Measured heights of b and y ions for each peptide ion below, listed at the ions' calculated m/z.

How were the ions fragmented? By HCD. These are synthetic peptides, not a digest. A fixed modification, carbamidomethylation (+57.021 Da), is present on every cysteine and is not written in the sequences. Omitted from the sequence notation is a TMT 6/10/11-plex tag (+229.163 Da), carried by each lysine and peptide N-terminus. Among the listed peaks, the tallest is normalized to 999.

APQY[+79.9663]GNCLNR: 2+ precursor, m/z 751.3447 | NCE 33
1327.570 70 b9
1213.527 40 b8
1201.482 599 y9
1100.443 40 b7
976.371 40 y7
940.413 60 b6
826.370 20 b5
769.348 40 b4
733.341 60 y6
676.320 10 y5
601.245 320 y9^2+
562.277 50 y4
526.319 50 b3
402.246 40 y3
398.260 10 b2
301.207 999 b1
289.162 60 y2
175.119 170 y1

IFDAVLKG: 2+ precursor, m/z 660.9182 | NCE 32
978.582 560 y7
888.539 171 b6
831.514 219 y6
775.455 268 b5
716.487 828 y5
676.387 219 b4
645.450 171 y4
623.402 560 b7^2+
605.350 999 b3
546.381 317 y3
490.323 244 b2
433.297 268 y2
343.254 707 b1

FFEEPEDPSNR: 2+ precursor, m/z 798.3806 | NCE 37
1219.523 20 y10
1123.515 120 b7
1008.488 20 b6
943.412 10 y8
879.445 10 b5
814.369 50 y7
782.392 170 b4
653.350 160 b3
588.274 20 y5
524.307 80 b2
473.247 999 y4
377.239 150 b1
359.162 30 y6^2+
289.162 20 y2
175.119 100 y1

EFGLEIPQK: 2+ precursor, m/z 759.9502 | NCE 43
1160.688 20 y8
1013.619 20 y7
918.513 200 b6
843.514 30 y5
805.429 819 b5
714.471 100 y4
676.387 310 b4
601.387 999 y3
563.303 330 b3
506.281 140 b2
504.334 80 y2
376.276 390 y1
359.213 440 b1

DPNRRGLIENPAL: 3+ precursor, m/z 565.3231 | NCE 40
746.415 30 b11^2+
697.889 619 b10^2+
675.386 340 y12^2+
640.867 180 b9^2+
626.860 70 y11^2+
576.346 40 b8^2+
519.804 40 b7^2+
463.262 20 b6^2+
442.250 10 b2
434.751 20 b5^2+
414.235 20 y4
345.197 999 b1
300.192 100 y3
203.139 30 y2
132.102 40 y1

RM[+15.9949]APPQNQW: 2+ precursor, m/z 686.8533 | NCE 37
1040.551 186 b7
926.508 197 b6
769.363 999 y6
701.397 81 b4
672.310 232 y5
604.344 279 b3
584.808 325 b8^2+
533.307 93 b2
520.779 558 b7^2+
463.758 337 b6^2+
447.199 93 y3
399.728 116 b5^2+
386.271 232 b1
351.202 128 b4^2+
333.156 163 y2
205.097 151 y1

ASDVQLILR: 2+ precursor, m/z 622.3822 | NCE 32
1069.646 450 b8
956.561 430 b7
943.557 190 y8
843.477 460 b6
741.498 509 y6
730.393 420 b5
602.335 160 b4
503.266 460 b3
401.287 110 y3
301.207 110 b1
288.203 170 y2
175.119 999 y1

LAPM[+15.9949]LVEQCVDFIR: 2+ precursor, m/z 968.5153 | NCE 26
1761.912 20 b13
1593.776 70 y13
1522.739 190 y12
1501.759 80 b11
1386.732 10 b10
1287.664 10 b9
1278.651 30 y10
1165.567 40 y9
1066.499 70 y8
999.575 60 b7
870.532 90 b6
809.397 30 y6
797.392 50 y13^2+
771.464 40 b5
761.873 80 y12^2+
658.380 30 b4
550.298 30 y4
511.344 10 b3
435.271 390 y3
414.291 999 b2
343.254 440 b1
288.203 20 y2
175.119 150 y1

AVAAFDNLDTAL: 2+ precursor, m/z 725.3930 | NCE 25
1247.647 64 b10
1146.599 282 b9
1031.572 384 b8
918.488 999 b7
804.445 436 b6
689.418 615 b5
542.350 666 b4
471.313 218 b3
419.214 51 y4
400.276 128 b2
304.187 115 y3
301.207 38 b1
203.139 154 y2
132.102 38 y1

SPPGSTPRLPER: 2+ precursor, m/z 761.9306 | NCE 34
1348.742 140 b11
1206.659 150 y11
1122.647 20 b9
1109.606 40 y10
1012.553 10 y9
1009.563 30 b8
868.500 20 y7
767.452 60 y6
756.409 90 b6
674.875 549 b11^2+
655.361 30 b5
610.353 10 b10^2+
603.833 999 y11^2+
568.329 10 b4
561.827 30 b9^2+
555.307 50 y10^2+
514.298 70 y4
505.285 40 b8^2+
414.255 20 b2
401.214 120 y3
317.202 689 b1
175.119 460 y1

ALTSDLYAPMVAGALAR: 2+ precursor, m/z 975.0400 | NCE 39
1535.789 43 y15
1434.741 87 y14
1347.709 43 y13
1232.682 282 y12
1119.598 152 y11
1064.583 304 b8
993.545 239 b7
956.535 195 y10
885.497 391 y9
830.482 413 b6
717.398 739 b5
602.371 87 b4
558.336 87 y6
515.339 261 b3
487.299 130 y5
430.277 65 y4
414.291 500 b2
301.207 999 b1
246.156 65 y2
175.119 500 y1

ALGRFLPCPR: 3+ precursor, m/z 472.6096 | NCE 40
789.408 230 y6
642.339 180 y5
621.355 40 b9^2+
572.829 60 b8^2+
558.311 50 y9^2+
529.255 999 y4
492.813 50 b7^2+
473.258 60 y7^2+
471.313 240 b3
444.287 450 b6^2+
432.202 130 y3
414.291 250 b2
387.745 250 b5^2+
314.211 420 b4^2+
301.207 400 b1
272.172 280 y2
265.131 80 y4^2+
175.119 330 y1